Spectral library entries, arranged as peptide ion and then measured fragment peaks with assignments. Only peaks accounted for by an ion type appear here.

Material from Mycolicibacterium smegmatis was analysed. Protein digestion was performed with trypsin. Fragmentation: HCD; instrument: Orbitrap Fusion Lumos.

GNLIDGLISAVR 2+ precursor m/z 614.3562
172.071 443 b2
257.159 88 a3
285.154 460 b3
432.255 236 y4
545.338 226 y5
715.441 341 y7
830.468 999 y8
943.551 316 y9
Estimated probability: 99%

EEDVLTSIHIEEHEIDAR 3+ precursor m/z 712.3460
175.118 90 y1
231.096 210 a2
241.081 289 b2-H2O
246.155 999 y2
259.091 161 b2
338.181 53 int. SIH
356.107 474 b3-H2O
361.180 62 y3
370.686 46 y6^2+
374.118 191 b3
439.228 137 int. TSIH
455.176 319 b4-H2O
474.265 105 y4
568.259 77 b5-H2O
603.306 73 y5
624.799 498 y10^2+
681.343 188 y11^2+
724.857 314 y12^2+
725.359 370 y12^2+ isotope
740.364 195 y6
775.381 774 y13^2+
831.922 715 y14^2+
869.405 191 y7
938.969 330 y16^2+
998.450 349 y8
1111.534 282 y9
1248.593 195 y10
Estimated probability: 99%